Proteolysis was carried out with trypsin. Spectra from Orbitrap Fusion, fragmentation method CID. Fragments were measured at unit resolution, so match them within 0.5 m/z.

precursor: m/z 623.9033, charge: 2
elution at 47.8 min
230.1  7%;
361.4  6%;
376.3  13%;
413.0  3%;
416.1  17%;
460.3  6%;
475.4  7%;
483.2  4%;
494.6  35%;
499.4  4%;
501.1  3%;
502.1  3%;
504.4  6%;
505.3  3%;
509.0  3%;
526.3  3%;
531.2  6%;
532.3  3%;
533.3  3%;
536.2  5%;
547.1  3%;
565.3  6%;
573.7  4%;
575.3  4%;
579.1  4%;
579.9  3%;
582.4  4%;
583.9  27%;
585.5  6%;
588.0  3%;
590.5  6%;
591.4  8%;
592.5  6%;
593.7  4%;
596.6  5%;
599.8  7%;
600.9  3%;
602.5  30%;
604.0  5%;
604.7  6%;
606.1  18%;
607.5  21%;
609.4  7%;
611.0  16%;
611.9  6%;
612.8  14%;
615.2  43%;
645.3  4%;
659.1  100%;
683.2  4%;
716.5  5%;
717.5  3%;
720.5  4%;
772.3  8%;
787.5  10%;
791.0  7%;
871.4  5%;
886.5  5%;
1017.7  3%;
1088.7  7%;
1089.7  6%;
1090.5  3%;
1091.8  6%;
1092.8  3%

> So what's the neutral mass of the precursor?
In daltons, 1245.792, from (m/z − 1.00728) × 2.

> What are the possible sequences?
1. [TMT6plex]-MVAAK[Acetyl]VK[TMT6plex] [99%]

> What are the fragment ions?
- y1, 376.3
- b2, 460.3
- y2, 475.4
- b3, 531.2
- b4, 602.5
- parent-H2O^2, 615.2
- y4, 716.5
- y5, 787.5
- b6, 871.4
- y6, 886.5